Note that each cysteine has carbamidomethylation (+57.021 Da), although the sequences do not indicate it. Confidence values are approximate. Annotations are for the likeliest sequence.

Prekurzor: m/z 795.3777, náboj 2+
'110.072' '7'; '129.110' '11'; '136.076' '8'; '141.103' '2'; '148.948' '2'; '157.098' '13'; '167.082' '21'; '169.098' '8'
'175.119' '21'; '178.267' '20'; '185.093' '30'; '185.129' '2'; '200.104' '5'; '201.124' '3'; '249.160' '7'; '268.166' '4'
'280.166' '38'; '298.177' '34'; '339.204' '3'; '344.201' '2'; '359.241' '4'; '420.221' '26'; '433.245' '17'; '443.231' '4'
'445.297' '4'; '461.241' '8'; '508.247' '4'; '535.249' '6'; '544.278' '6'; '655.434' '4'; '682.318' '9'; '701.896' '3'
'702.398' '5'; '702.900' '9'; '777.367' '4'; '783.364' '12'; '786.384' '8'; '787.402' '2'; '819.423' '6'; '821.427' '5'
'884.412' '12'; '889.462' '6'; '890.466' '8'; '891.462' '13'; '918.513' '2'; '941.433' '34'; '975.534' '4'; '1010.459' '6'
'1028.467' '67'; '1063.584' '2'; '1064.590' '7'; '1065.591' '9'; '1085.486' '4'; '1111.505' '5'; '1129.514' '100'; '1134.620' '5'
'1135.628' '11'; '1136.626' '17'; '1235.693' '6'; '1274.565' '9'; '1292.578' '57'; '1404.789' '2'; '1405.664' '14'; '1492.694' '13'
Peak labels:
1129.514: y11
1028.467: y10
1292.578: y12
280.166: b3-H2O
298.177: b3
941.433: y9
185.093: b2
420.221: y4
167.082: b2-H2O
175.119: y1
433.245: a4
1405.664: y13
1492.694: y14
157.098: a2
884.412: y8
783.364: y7
682.318: y6
1274.565: y12-H2O
136.076: imm Y
461.241: b4
1010.459: y10-H2O
535.249: y5
544.278: b5-H2O
1111.505: y11-H2O
443.231: b4-H2O
201.124: int SL
Candidate peptides:
1. PSLYTSGTTFDASSR: firm, 99%
Modified residues: none
Chemical formula: C68H104N18O26
Monoisotopic mass: 1588.7369 Da
Mass error: +2.5 ppm
Share of listed intensity explained: 72%
Bond coverage: 12 of 14
Measured neutral mass: 1588.741 Da
Specificity: one end was not made by the enzyme
Order taken from the database: A12-S14

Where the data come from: The biological source of the sample is Rhizobium etli CFN 42. Sample conditions: strain: CFN42; material: free-living cells; setting: free-living culture; time: 6 h growth; medium: minimal medium with ammonium chloride and succinate. Enzymatic digestion was performed using trypsin. Fragment spectra were generated by HCD and measured on LTQ.